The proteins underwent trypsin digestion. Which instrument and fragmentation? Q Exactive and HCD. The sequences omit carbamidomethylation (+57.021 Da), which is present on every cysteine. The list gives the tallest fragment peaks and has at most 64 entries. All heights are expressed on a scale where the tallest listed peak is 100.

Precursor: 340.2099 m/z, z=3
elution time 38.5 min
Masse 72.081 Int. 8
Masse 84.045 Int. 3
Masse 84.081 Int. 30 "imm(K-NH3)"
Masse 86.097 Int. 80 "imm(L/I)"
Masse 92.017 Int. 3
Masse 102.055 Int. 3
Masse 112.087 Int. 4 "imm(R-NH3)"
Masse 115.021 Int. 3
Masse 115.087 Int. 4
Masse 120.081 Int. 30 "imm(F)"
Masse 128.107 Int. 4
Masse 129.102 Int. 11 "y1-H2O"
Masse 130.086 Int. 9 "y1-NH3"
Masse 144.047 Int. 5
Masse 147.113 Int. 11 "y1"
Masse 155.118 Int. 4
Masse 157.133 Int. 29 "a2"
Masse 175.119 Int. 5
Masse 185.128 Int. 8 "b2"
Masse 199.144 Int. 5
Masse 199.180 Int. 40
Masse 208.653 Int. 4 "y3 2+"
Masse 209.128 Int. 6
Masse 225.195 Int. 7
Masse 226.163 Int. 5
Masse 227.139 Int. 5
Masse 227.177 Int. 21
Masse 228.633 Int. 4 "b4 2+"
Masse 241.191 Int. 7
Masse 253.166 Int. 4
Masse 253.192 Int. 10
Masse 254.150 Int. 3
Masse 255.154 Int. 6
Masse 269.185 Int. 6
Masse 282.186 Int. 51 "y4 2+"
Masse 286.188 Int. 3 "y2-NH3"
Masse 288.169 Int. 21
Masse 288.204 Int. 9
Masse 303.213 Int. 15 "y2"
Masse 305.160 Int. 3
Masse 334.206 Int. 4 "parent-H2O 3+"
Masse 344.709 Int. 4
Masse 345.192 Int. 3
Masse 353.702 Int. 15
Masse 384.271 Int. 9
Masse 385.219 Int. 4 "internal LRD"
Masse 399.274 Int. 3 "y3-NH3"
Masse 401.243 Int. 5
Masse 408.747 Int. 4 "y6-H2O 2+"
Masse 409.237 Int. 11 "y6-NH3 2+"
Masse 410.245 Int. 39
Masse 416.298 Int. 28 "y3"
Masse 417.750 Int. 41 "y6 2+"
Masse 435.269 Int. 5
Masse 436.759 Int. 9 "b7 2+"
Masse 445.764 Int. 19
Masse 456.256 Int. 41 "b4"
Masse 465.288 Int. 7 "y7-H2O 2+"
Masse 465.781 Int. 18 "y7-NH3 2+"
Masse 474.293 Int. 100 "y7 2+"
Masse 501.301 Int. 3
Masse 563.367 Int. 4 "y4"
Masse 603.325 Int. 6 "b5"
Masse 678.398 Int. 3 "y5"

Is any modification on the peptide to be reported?
No modification to report.

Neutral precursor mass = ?
Using (m/z − 1.00728) × 3, the mass is 1017.608 Da.

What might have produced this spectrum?
ALRDFLRK (confidence 0.99)

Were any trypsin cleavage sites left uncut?
Cleavage was missed after R3 and R7, for a total of 2.